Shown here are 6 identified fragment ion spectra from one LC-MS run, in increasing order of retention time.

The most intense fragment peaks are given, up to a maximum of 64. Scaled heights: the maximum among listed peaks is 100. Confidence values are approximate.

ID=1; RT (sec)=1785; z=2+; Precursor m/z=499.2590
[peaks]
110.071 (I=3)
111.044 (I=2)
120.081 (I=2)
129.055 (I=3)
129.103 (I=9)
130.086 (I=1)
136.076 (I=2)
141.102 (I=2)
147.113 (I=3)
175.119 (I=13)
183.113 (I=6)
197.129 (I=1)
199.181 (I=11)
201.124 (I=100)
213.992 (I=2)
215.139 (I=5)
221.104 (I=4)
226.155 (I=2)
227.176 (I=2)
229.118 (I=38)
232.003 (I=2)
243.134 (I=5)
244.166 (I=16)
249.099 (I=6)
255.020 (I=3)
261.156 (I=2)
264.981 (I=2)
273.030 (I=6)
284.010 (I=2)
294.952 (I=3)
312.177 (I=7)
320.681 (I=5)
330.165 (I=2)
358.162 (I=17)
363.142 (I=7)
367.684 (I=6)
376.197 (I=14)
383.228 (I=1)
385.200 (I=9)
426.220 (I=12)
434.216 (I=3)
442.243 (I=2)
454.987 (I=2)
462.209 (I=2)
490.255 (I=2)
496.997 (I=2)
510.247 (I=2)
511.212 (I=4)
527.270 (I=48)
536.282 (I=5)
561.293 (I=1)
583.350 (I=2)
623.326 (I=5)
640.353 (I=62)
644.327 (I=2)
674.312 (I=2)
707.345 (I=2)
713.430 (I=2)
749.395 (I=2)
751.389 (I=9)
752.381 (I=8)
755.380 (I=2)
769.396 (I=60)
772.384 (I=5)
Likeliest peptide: DLELTNHR - very strong
Precursor mass error: +4.6 ppm
Explained peaks: 110.071 is H immonium | 175.119 is y(1) | 197.129 is internal LT-H2O | 201.124 is a(2) | 215.139 is internal LT | 229.118 is b(2) | 243.134 is internal LE | 312.177 is y(2) | 320.681 is y(5)^2+ | 330.165 is a(3) | 358.162 is b(3) | 376.197 is y(6)-H2O^2+ | 385.200 is y(6)^2+ | 426.220 is y(3) | 490.255 is parent-H2O^2+ | 510.247 is y(4)-NH3 | 527.270 is y(4) | 623.326 is y(5)-NH3 | 640.353 is y(5) | 751.389 is y(6)-H2O | 769.396 is y(6)

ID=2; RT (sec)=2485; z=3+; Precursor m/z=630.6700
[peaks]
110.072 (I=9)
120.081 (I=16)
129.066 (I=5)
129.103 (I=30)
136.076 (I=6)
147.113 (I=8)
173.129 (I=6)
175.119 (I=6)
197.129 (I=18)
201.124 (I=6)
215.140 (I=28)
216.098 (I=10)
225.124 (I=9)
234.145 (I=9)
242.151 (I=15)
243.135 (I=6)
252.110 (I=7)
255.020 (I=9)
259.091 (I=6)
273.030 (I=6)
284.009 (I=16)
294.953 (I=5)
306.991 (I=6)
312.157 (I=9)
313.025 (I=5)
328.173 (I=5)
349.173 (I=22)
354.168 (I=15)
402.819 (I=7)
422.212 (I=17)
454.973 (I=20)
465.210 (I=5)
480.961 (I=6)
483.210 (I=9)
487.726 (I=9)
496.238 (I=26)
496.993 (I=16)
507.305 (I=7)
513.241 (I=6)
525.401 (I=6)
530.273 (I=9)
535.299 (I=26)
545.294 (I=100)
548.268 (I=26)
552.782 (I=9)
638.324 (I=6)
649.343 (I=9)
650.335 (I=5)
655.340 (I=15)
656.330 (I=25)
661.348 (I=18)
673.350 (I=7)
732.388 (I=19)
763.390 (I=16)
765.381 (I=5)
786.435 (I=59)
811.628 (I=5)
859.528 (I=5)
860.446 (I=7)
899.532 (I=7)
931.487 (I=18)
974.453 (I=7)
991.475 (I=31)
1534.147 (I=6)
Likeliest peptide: HNLGINNNNILQPVDSK - strong
Precursor mass error: +6.7 ppm
Explained peaks: 110.072 is H immonium | 129.103 is y(1)-H2O | 147.113 is y(1) | 197.129 is internal PV | 234.145 is y(2) | 242.151 is internal LQ | 252.110 is b(2) | 312.157 is internal PVD | 328.173 is y(6)-H2O^2+ | 349.173 is y(3) | 422.212 is b(4) | 487.726 is b(9)-NH3^2+ | 496.238 is b(9)^2+ | 507.305 is a(5) | 535.299 is b(5) | 545.294 is y(5) | 552.782 is b(10)^2+ | 649.343 is b(6) | 655.340 is y(6)-H2O | 656.330 is y(6)-NH3 | 673.350 is y(6) | 763.390 is b(7) | 786.435 is y(7) | 974.453 is b(9)-NH3 | 991.475 is b(9)

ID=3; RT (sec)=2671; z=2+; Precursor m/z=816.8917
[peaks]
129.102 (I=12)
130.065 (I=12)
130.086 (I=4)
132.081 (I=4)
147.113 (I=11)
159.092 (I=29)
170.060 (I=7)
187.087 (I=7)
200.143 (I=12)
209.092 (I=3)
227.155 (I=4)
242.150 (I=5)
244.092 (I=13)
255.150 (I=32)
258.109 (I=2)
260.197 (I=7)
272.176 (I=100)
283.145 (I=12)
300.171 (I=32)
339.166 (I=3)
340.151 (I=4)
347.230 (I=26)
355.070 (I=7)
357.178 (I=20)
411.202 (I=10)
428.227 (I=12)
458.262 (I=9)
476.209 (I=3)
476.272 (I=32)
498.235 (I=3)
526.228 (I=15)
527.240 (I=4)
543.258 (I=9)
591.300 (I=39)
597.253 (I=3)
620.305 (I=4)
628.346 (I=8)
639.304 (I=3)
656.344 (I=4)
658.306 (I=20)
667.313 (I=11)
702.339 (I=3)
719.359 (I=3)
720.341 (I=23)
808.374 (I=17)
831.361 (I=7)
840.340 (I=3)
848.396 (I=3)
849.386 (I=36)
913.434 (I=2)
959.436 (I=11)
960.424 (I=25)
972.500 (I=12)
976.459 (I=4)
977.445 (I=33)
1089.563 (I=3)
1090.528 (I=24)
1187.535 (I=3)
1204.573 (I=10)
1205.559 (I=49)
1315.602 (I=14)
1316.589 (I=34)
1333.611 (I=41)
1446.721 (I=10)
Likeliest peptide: WLQDLQEEN(+0.98)ESLK - very strong
Precursor mass error: +0.6 ppm
Explained peaks: 129.102 is y(1)-H2O | 130.086 is y(1)-NH3 | 147.113 is y(1) | 159.092 is W immonium | 242.150 is internal LQ | 244.092 is internal QD | 258.109 is internal QE | 260.197 is y(2) | 272.176 is a(2) | 300.171 is b(2) | 347.230 is y(3) | 357.178 is internal LQD | 411.202 is b(3)-NH3 | 428.227 is b(3) | 458.262 is y(4)-H2O | 476.272 is y(4) | 526.228 is b(4)-NH3 | 543.258 is b(4) | 591.300 is y(5) | 628.346 is a(5) | 656.344 is b(5) | 658.306 is y(11)-H2O^2+ | 667.313 is y(11)^2+ | 720.341 is y(6) | 808.374 is parent-NH3^2+ | 849.386 is y(7) | 913.434 is b(7) | 959.436 is y(8)-H2O | 960.424 is y(8)-NH3 | 977.445 is y(8) | 1090.528 is y(9) | 1187.535 is y(10)-H2O | 1205.559 is y(10) | 1315.602 is y(11)-H2O | 1316.589 is y(11)-NH3 | 1333.611 is y(11)

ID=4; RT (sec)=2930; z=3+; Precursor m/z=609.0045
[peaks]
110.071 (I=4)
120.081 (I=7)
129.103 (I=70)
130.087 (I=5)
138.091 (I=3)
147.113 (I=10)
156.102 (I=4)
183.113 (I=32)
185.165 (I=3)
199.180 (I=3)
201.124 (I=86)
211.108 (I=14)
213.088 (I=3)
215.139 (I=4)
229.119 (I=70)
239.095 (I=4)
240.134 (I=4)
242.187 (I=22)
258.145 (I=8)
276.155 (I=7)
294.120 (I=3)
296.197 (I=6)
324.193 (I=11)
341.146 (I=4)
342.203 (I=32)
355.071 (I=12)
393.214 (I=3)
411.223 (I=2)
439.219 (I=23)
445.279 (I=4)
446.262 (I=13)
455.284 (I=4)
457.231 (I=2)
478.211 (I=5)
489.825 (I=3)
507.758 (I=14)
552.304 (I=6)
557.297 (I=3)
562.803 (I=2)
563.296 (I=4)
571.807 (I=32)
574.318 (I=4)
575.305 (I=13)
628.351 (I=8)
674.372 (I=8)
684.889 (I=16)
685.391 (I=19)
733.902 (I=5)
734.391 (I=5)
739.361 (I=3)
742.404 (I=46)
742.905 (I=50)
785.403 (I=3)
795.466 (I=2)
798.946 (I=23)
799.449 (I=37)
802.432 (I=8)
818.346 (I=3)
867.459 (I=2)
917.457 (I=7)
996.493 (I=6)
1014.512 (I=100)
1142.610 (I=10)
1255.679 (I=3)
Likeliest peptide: EVIDLLKPDQVEGIQ(+0.98)K - very strong
Precursor mass error: +2.0 ppm
Explained peaks: 129.103 is y(1)-H2O | 130.087 is y(1)-NH3 | 147.113 is y(1) | 201.124 is a(2) | 211.108 is b(2)-H2O | 213.088 is internal PD | 229.119 is b(2) | 242.187 is internal LK | 258.145 is y(2)-H2O | 276.155 is y(2) | 324.193 is b(3)-H2O | 341.146 is internal PDQ | 342.203 is b(3) | 439.219 is b(4)-H2O | 446.262 is y(4) | 455.284 is internal IDLL | 457.231 is b(4) | 507.758 is y(9)^2+ | 552.304 is b(5)-H2O | 557.297 is y(5)-H2O | 562.803 is y(10)-H2O^2+ | 563.296 is y(10)-NH3^2+ | 571.807 is y(10)^2+ | 575.305 is y(5) | 628.351 is y(11)^2+ | 674.372 is y(6) | 684.889 is y(12)^2+ | 685.391 is y(12)^2+ 13C | 742.404 is y(13)^2+ | 742.905 is y(13)^2+ 13C | 785.403 is y(7)-NH3 | 798.946 is y(14)^2+ | 799.449 is y(14)^2+ 13C | 802.432 is y(7) | 917.457 is y(8) | 996.493 is y(9)-H2O | 1014.512 is y(9) | 1142.610 is y(10) | 1255.679 is y(11)

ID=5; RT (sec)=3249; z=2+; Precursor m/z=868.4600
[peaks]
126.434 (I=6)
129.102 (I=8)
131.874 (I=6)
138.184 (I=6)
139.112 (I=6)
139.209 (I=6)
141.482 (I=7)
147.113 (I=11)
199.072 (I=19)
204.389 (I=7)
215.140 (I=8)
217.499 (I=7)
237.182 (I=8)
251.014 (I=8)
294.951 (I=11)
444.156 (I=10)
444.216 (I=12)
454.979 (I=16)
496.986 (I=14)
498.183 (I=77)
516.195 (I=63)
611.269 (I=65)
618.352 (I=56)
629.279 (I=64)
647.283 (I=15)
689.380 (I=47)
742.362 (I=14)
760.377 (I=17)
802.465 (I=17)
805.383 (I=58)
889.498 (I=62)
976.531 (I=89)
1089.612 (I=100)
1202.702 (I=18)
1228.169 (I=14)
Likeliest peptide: (+42.01)-SSSETILSSLAGSDIVK - strong
Precursor mass error: +9.6 ppm
Explained peaks: 129.102 is y(1)-H2O | 147.113 is y(1) | 199.072 is b(2)-H2O | 215.140 is internal TI | 516.195 is b(5)-H2O | 618.352 is y(6) | 629.279 is b(6)-H2O | 647.283 is b(6) | 689.380 is y(7) | 742.362 is b(7)-H2O | 760.377 is b(7) | 802.465 is y(8) | 889.498 is y(9) | 976.531 is y(10) | 1089.612 is y(11) | 1202.702 is y(12)

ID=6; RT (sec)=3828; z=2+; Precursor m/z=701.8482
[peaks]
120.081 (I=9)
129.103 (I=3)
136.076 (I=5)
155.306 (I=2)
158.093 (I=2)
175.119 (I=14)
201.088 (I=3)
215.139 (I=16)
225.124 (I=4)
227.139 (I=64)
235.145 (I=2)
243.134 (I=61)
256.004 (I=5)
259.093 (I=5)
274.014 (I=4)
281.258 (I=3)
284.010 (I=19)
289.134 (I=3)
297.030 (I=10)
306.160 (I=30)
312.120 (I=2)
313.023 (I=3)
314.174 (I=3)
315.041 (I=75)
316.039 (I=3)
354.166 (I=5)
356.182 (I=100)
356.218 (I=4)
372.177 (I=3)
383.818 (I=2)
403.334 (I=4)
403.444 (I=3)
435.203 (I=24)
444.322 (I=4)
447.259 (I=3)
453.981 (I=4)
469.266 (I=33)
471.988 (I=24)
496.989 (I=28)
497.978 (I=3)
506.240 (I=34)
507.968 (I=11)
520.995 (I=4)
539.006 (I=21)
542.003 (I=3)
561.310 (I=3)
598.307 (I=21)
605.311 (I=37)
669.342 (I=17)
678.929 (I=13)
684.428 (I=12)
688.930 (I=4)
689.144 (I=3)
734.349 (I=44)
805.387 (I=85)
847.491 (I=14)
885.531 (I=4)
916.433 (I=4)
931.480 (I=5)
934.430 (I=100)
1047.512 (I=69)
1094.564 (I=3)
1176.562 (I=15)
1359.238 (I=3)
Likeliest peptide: (+42.01)-ALELEAEVAEMR - very strong
Precursor mass error: +0.6 ppm
Explained peaks: 158.093 is y(1)-NH3 | 175.119 is y(1) | 201.088 is internal EA | 215.139 is internal LE-CO | 225.124 is internal LE-H2O | 227.139 is b(2) | 243.134 is internal LE | 289.134 is y(2)-NH3 | 306.160 is y(2) | 314.174 is internal LEA | 354.166 is internal ELE-H2O | 356.182 is b(3) | 356.218 is internal LEL | 372.177 is internal ELE | 435.203 is y(3) | 469.266 is b(4) | 506.240 is y(4) | 598.307 is b(5) | 605.311 is y(5) | 669.342 is b(6) | 734.349 is y(6) | 805.387 is y(7) | 934.430 is y(8) | 1047.512 is y(9) | 1176.562 is y(10)

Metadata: The analysed material came from Homo sapiens. The proteins underwent trypsin digestion. Fragmented using HCD.